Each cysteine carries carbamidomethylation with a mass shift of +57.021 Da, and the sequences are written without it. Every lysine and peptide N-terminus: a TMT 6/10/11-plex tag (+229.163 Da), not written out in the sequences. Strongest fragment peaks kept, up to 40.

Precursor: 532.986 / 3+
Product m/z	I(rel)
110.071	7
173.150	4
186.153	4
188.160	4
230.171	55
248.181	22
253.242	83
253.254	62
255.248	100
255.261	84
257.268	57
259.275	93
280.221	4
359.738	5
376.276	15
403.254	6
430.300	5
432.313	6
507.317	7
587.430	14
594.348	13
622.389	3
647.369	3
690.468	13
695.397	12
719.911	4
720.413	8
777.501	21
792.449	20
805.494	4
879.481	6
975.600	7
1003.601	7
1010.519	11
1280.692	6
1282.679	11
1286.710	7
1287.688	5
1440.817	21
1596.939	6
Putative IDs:
- KMSPTSMK 90%
Modified residues: only the fixed ones | Molecular formula: C61[13C]12H128N13[15N]3O18S2 | Calculated monoisotopic mass: 1595.9348 Da | Explained intensity: 27% | Backbone bonds with an ion: 7 of 7 | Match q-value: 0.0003 | Source protein: 3-hydroxyisobutyryl-CoA hydrolase, mitochondrial (MGAL_10B003007, A0A8B6DLS0) | Position in protein: 304-311 | Species: Mytilus galloprovincialis | Neutral mass: 1595.936 Da
Fragment annotation: 230.171 whole tag, 777.501 a3, 792.449 y5, 376.276 y1, 587.430 b1, 690.468 a2, 594.348 y3, 695.397 y4, 1010.519 y7, 1003.601 b5, 507.317 y2, 975.600 a5, 879.481 y6, 1596.939 prec, 403.254 b3 2+, 359.738 b2 2+, 805.494 b3

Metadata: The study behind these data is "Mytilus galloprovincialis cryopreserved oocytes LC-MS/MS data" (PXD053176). Sample: Mytilus galloprovincialis. Sample details: material: oocytes; multiplexed conditions: seawater control, DMSO 1.5 M, ethylene glycol 1.5 M, each cryoprotectant with flash freezing or monitored slow freezing; fraction: 8. Proteins were cut into peptides with trypsin. Measurements were performed with LTQ Orbitrap Elite as the instrument.